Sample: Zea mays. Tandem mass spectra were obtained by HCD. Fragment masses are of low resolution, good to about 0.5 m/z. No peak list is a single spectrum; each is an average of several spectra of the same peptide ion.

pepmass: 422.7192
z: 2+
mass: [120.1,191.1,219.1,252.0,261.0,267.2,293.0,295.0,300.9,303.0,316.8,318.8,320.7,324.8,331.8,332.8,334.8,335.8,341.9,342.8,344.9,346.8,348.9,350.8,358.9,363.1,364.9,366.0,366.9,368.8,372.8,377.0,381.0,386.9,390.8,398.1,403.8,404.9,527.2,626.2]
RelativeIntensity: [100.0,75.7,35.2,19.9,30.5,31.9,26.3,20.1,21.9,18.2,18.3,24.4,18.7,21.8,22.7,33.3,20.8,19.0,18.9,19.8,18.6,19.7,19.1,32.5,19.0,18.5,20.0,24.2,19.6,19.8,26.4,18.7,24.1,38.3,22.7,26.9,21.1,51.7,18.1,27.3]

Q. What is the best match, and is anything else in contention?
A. {"AFVEHNK": "95%"}

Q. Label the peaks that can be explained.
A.
- F immonium, 120.1
- a2+, 191.1
- b2+, 219.1
- y2+, 261.0
- y3+, 398.1
- y4+, 527.2
- y5+, 626.2

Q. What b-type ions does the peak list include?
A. b2.

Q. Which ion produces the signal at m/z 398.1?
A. You are looking at y3+ at m/z 398.1, which corresponds to the last 3 residues (HNK), charge 1+.